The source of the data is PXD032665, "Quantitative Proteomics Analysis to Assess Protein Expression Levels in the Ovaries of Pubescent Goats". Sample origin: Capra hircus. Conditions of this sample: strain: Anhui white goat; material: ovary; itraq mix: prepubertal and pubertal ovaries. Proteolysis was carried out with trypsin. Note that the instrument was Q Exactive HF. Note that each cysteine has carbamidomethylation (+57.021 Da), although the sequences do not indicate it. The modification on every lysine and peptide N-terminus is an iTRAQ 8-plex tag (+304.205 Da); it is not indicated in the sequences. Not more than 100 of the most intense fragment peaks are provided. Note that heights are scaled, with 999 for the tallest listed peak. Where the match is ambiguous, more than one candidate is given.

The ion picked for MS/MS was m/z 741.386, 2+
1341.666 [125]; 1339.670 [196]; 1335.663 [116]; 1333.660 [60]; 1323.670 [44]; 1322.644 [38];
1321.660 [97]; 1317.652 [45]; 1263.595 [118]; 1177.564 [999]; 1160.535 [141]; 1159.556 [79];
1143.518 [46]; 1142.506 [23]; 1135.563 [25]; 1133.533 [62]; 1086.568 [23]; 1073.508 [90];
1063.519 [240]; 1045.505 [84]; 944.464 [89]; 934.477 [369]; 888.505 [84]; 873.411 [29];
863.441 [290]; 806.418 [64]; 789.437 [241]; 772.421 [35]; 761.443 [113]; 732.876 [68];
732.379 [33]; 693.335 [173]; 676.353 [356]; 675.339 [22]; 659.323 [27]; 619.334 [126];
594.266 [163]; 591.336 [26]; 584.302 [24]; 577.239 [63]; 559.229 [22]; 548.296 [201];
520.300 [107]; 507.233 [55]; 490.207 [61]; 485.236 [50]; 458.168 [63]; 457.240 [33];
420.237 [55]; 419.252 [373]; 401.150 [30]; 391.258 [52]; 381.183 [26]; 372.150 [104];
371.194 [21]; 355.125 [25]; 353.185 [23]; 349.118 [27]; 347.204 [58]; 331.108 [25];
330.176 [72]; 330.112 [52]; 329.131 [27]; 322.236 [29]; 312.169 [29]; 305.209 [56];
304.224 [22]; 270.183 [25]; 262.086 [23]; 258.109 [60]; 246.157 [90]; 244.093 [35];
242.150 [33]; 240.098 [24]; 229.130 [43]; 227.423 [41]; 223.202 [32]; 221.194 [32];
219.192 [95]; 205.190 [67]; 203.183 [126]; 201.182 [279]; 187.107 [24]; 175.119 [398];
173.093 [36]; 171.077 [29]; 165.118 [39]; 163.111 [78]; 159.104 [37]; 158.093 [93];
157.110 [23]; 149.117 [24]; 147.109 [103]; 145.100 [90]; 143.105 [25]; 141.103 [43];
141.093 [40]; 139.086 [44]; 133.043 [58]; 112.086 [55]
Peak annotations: {"y1+": 175.119, "y2+": 246.157, "y3+": 347.204, "y4+": 507.233, "y5+": 594.266, "y6+": 693.335, "y7+": 806.418, "y8+": 863.441, "y9+": 934.477, "y10+": 1063.519, "b1+": 419.252, "b2+": 548.296, "b3+": 619.334, "b4+": 676.353, "b5+": 789.437, "b6+": 888.505, "b8+": 1135.563, "y1-H2O+": 157.110, "y1-NH3+": 158.093, "y2-NH3+": 229.130, "y3-NH3+": 330.176, "y4-NH3+": 490.207, "y5-NH3+": 577.239, "y10-H2O+": 1045.505, "b4-NH3+": 659.323, "b5-NH3+": 772.421, "a1+": 391.258, "a2+": 520.300, "a3+": 591.336, "a5+": 761.443, "prec-H2O++": 732.379, "prec-NH3++": 732.876, "internal TA": 173.093, "internal VS": 187.107, "internal EAG-H2O": 240.098, "internal AGI": 242.150, "internal EAG": 258.109, "internal CT": 262.086, "internal GIV": 270.183, "internal SCT-H2O": 331.108, "internal SCT": 349.118, "internal EAGI": 371.194, "Imm-R-NH3": 112.086, "Imm-C(cam)": 133.043}
Ranking:
1. NEAGIVSCTAR, probability 99%
Formula: C53[13C]7H104N19[15N]O21S
Monoisotopic mass: 1480.7611 Da
Explained intensity: 51%
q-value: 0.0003
Neutral mass: 1480.757 Da